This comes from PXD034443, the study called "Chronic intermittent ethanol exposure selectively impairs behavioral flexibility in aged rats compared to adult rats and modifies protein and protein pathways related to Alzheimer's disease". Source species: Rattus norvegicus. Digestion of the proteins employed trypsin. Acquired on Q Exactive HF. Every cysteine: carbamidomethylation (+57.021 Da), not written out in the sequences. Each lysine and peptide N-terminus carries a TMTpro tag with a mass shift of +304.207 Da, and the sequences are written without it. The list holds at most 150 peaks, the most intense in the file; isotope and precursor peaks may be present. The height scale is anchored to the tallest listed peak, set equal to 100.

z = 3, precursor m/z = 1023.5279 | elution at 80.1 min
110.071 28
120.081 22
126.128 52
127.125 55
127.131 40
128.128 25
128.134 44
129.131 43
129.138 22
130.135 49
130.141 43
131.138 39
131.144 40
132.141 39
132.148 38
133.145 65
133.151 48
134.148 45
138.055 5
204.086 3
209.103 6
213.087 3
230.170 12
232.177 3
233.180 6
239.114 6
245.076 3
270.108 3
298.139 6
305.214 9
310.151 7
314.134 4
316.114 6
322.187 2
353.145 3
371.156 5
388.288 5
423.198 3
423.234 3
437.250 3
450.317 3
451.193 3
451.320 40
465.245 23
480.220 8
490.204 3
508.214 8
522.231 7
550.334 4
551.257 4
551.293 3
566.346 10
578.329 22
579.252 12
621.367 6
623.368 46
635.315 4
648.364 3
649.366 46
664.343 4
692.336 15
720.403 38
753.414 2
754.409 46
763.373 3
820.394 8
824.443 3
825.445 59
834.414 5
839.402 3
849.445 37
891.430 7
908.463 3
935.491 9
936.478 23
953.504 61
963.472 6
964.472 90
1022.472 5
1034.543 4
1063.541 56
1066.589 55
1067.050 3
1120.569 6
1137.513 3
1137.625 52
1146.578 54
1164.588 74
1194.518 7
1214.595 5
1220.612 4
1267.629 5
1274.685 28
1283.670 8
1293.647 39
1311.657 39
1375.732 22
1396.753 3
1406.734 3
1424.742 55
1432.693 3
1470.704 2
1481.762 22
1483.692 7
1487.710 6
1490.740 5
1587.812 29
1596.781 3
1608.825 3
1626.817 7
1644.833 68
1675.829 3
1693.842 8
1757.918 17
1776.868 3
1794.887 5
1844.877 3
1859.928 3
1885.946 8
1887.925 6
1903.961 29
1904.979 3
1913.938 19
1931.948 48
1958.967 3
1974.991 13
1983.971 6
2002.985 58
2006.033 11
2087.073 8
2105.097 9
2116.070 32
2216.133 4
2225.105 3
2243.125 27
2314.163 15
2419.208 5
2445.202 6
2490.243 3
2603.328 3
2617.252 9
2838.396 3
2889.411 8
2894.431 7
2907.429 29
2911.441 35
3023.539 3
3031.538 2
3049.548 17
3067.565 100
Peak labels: 110.071 imm. H | 120.081 imm. F | 126.128 reporter | 127.125 reporter | 127.131 reporter | 128.128 reporter | 128.134 reporter | 129.131 reporter | 129.138 reporter | 130.135 reporter | 130.141 reporter | 131.138 reporter | 131.144 reporter | 132.141 reporter | 132.148 reporter | 133.145 reporter | 133.151 reporter | 134.148 reporter | 209.103 int HA | 213.087 int PD | 239.114 int TH | 245.076 int ED | 270.108 int GPD | 305.214 tag ion | 310.151 int THA | 314.134 int PDT | 316.114 int AED | 322.187 int HAI | 371.156 int GPDT | 423.234 int THAI | 437.250 a(1) | 451.193 int PDTH | 451.320 y(1) | 465.245 b(1) | 522.231 int PDTHA | 550.334 a(2) | 566.346 y(2) | 578.329 b(2) | 621.367 a(3) | 623.368 y(3) | 635.315 int PDTHAI | 649.366 b(3) | 720.403 b(4) | 754.409 y(4) | 825.445 y(5) | 849.445 b(5) | 935.491 y(6)-H2O | 936.478 y(6)-NH3 | 953.504 y(6) | 964.472 b(6) | 1063.541 b(7) | 1066.589 y(7) | 1137.625 y(8) | 1146.578 b(8)-H2O | 1164.588 b(8) | 1214.595 b(20)-H2O++ | 1274.685 y(9) | 1283.670 a(9) | 1293.647 b(9)-H2O | 1311.657 b(9) | 1375.732 y(10) | 1396.753 a(10) | 1406.734 b(10)-H2O | 1424.742 b(10) | 1481.762 b(11) | 1587.812 y(12) | 1626.817 y(13)-H2O | 1644.833 y(13) | 1675.829 b(13)-H2O | 1693.842 b(13) | 1757.918 y(14) | 1776.868 b(14)-H2O | 1794.887 b(14) | 1903.961 a(15) | 1904.979 a(15) isotope | 1913.938 b(15)-H2O | 1931.948 b(15) | 1974.991 a(16) | 2002.985 b(16) | 2006.033 y(16) | 2087.073 y(17)-H2O | 2105.097 y(17) | 2116.070 b(17)
Ranked matches:
1) CLAAEDVTFIGPDTHAIQAMGDK	99%
Mods: only the fixed ones
Formula: C121[13C]14H216N30[15N]4O42S2
Theoretical neutral mass: 3067.5604 Da
Mass error: +0.5 ppm
Share of listed intensity explained: 81%
Cleavages seen: 21 of 22
Source protein: Propionyl-CoA carboxylase alpha chain, mitochondrial (Pcca, P14882)
Species: Rattus norvegicus
Precursor neutral mass: 3067.562 Da
Residues whose order the peaks leave open: P12-D13